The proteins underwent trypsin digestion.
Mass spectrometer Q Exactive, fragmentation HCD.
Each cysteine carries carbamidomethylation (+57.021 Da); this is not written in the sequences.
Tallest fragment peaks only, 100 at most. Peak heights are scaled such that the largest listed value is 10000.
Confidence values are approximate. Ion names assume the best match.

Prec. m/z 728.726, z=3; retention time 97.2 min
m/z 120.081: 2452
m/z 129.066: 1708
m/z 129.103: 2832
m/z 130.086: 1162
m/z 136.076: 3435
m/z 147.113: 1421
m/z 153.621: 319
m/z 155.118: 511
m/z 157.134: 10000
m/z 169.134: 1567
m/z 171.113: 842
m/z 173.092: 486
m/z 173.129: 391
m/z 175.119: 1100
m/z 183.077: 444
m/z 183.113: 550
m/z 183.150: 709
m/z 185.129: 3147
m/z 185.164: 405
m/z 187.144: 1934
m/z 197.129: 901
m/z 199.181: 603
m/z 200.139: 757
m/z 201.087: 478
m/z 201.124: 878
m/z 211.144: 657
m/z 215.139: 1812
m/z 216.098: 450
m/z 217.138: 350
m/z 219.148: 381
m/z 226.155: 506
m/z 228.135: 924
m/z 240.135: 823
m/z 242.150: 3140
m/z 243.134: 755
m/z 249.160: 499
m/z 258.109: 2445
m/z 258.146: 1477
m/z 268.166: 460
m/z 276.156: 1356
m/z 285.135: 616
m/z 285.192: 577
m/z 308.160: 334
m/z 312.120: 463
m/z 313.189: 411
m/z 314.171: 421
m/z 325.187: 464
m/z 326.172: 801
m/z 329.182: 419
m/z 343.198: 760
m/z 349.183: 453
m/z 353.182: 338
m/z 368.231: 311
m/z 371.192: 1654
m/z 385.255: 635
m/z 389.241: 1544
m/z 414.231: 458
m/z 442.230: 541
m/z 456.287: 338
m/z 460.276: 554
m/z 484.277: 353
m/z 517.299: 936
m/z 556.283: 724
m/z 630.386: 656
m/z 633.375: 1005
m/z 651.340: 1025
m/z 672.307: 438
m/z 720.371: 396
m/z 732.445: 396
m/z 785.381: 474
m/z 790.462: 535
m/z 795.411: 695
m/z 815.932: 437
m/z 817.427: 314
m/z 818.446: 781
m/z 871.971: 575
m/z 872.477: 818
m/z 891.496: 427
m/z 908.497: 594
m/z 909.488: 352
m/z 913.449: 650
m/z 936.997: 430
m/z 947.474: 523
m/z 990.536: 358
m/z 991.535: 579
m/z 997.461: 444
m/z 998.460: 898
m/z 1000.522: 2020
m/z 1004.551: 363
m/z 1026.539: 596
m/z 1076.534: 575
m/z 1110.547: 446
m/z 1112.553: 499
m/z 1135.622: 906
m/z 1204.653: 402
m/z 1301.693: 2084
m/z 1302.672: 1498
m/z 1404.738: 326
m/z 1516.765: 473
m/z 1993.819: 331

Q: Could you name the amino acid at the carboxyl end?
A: Lysine, symbol K.

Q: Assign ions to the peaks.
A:
* 147.113 = y1 +K
* 276.156 = y2 +E
* 389.241 = y3 +I
* 460.276 = y4 +A
* 517.299 = y5 +G
* 630.386 = y6 +L
* 818.446 = y8 +GM
* 947.474 = y9 +E
* 1076.534 = y10 +E
* 1301.693 = y12 +PK
* 651.340 = y12²⁺
* 1516.765 = y14 +NT
* 871.971 = y16²⁺ +II
* 1000.522 = y19²⁺ +GAE
* 185.129 = b2 +AL
* 242.150 = b3 +G
* 313.189 = b4 +A
* 442.230 = b5 +E
* 129.103 = y1-H2O
* 130.086 = y1-NH3
* 258.146 = y2-H2O
* 991.535 = y19-H2O²⁺
* 157.134 = a2
* 285.192 = a4
* 258.109 = internal GAE
* 314.171 = internal AEI
* 329.182 = internal INT
* 371.192 = internal LGAE
* 672.307 = internal PKEEGM
* 872.477 = y16²⁺ 13C

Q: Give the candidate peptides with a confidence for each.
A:
1. ALGAEIINTPKEEGMLGAIEK - 99%